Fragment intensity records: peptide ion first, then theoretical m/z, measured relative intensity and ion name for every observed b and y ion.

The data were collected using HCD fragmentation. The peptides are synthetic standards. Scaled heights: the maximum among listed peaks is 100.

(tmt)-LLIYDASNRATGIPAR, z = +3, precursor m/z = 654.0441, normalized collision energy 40
175.119 : 96 "y1", 246.156 : 2 "y2", 343.209 : 32 "y3"
343.254 : 51 "b1", 421.254 : 3 "y8++", 456.338 : 50 "b2"
478.275 : 3 "y9++", 513.314 : 19 "y5", 521.791 : 2 "y10++"
557.310 : 100 "y11++", 569.422 : 44 "b3", 614.362 : 28 "y6"
614.823 : 4 "y12++", 638.367 : 7 "b9++", 673.885 : 2 "b10++"
685.399 : 32 "y7", 696.355 : 7 "y13++", 724.409 : 3 "b11++"
732.486 : 11 "b4", 752.920 : 39 "b12++", 809.462 : 32 "b13++"
847.513 : 56 "b5", 857.988 : 3 "b14++", 893.507 : 14 "b15++"
918.550 : 9 "b6", 1005.582 : 6 "b7", 1113.612 : 2 "y11"
1119.625 : 3 "b8", 1504.832 : 2 "b12"

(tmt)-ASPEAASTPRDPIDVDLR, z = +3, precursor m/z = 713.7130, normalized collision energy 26
175.119 : 4 "y1", 288.203 : 100 "y2", 301.207 : 2 "b1"
388.239 : 2 "b2", 502.298 : 14 "y4", 614.335 : 4 "b4"
656.838 : 22 "b11++", 685.372 : 2 "b5", 761.907 : 1 "b13++"
763.402 : 5 "y14++", 819.420 : 26 "b14++", 827.462 : 7 "y7"
868.954 : 2 "b15++", 876.450 : 1 "y16++", 919.966 : 2 "y17++"
926.468 : 85 "b16++", 944.489 : 1 "b8", 983.010 : 3 "b17++"

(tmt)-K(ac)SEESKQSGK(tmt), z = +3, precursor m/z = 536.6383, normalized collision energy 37
260.668 : 2 "y3++", 376.276 : 18 "y1", 388.745 : 4 "y5++"
400.276 : 9 "b1", 433.297 : 60 "y2", 480.764 : 4 "b6++"
487.308 : 5 "b2", 520.329 : 100 "y3", 544.793 : 9 "b7++"
616.350 : 17 "b3", 648.388 : 61 "y4", 745.393 : 25 "b4"
832.425 : 20 "b5", 960.520 : 10 "b6"

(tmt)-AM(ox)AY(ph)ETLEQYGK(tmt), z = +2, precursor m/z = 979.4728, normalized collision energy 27
301.207 : 83 "b1", 376.276 : 44 "y1", 433.297 : 100 "y2"
448.243 : 48 "b2", 519.280 : 21 "b3", 596.361 : 73 "y3"
724.419 : 84 "y4", 762.310 : 17 "b4", 853.462 : 44 "y5"
891.352 : 28 "b5", 966.546 : 26 "y6", 1067.593 : 20 "y7"
1105.484 : 26 "b7", 1234.526 : 36 "b8", 1362.585 : 11 "b9"
1439.666 : 21 "y9", 1510.703 : 22 "y10", 1525.648 : 19 "b10"